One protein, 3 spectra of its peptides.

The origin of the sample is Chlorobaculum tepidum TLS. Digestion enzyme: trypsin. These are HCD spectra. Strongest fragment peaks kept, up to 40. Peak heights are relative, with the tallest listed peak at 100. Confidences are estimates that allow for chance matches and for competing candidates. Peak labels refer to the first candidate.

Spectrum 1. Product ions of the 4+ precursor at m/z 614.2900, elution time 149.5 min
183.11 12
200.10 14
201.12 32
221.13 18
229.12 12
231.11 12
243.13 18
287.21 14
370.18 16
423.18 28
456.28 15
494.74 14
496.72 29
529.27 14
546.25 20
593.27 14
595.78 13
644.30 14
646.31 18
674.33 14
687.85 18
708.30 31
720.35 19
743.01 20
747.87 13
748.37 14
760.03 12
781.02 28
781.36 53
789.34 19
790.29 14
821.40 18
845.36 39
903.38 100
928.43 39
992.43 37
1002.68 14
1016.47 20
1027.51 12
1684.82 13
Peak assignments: 593.27: y(5), 708.30: y(6), 845.36: y(7), 423.18: y(7)^2+, 992.43: y(8), 496.72: y(8)^2+, 546.25: y(9)^2+, 595.78: y(10)^2+, 646.31: y(11)^2+, 781.02: y(20)^3+, 229.12: b(2), 789.34: b(7), 903.38: b(8), 1016.47: b(9), 529.27: y(5)-64, 644.30: y(6)-64, 781.36: y(7)-64, 928.43: y(8)-64, 201.12: a(2)
Leading candidate: IDSSRDDNIFTVVFHDEAM[Oxidation]AR
Reliability: very strong, 99%

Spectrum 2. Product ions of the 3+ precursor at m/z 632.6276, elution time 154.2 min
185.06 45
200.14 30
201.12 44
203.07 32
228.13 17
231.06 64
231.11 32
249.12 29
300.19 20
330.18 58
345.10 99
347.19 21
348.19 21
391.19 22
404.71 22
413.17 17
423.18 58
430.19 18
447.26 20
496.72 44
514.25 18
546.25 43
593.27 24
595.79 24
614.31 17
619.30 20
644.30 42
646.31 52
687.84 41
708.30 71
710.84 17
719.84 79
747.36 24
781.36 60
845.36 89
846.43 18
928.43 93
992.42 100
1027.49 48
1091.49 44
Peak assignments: 593.27: y(5), 708.30: y(6), 845.36: y(7), 423.18: y(7)^2+, 992.42: y(8), 496.72: y(8)^2+, 1091.49: y(9), 546.25: y(9)^2+, 595.79: y(10)^2+, 646.31: y(11)^2+, 719.84: y(12)^2+, 231.06: b(2), 345.10: b(3), 644.30: y(6)-64, 781.36: y(7)-64, 391.19: y(7)-64^2+, 928.43: y(8)-64, 1027.49: y(9)-64, 514.25: y(9)-64^2+, 614.31: y(11)-64^2+, 687.84: y(12)-64^2+, 710.84: y(12)-18^2+, 203.07: a(2), 200.14: NI-28 internal, 201.12: TV internal, 228.13: NI internal, 231.11: FT-18 internal, 249.12: FT internal, 300.19: TVV internal, 330.18: FTV-18 internal, 348.19: FTV internal, 447.26: FTVV internal
Leading candidate: DDNIFTVVFHDEAM[Oxidation]AR
Reliability: very strong, 99%

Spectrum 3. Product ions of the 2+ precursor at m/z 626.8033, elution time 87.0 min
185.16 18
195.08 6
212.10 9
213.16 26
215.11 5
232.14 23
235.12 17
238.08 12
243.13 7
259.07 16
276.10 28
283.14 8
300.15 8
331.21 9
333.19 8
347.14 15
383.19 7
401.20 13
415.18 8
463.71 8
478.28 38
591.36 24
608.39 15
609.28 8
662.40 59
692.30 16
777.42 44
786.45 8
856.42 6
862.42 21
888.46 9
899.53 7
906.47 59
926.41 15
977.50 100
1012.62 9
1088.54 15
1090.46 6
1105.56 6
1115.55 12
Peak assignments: 232.14: y(2), 331.21: y(3), 478.28: y(4), 591.36: y(5), 662.40: y(6), 777.42: y(7), 906.47: y(8), 977.50: y(9), 1105.56: y(10), 276.10: b(2), 347.14: b(3), 215.11: y(2)-17, 888.46: y(8)-18, 1088.54: y(10)-17, 212.10: b(2)-64, 259.07: b(2)-17, 283.14: b(3)-64, 300.15: DAI internal
Leading candidate: M[Oxidation]QAEDAIFVGR
Reliability: very strong, 99%

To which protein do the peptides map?
Glutamyl-tRNA(Gln) amidotransferase subunit A (gatA, Q8KFQ4).

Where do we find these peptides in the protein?
IDSSRDDNIFTVVFHDEAMAR (31-51), DDNIFTVVFHDEAMAR (36-51), MQAEDAIFVGR (108-118).

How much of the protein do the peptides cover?
Sequence coverage: 32/481 residues, 7%.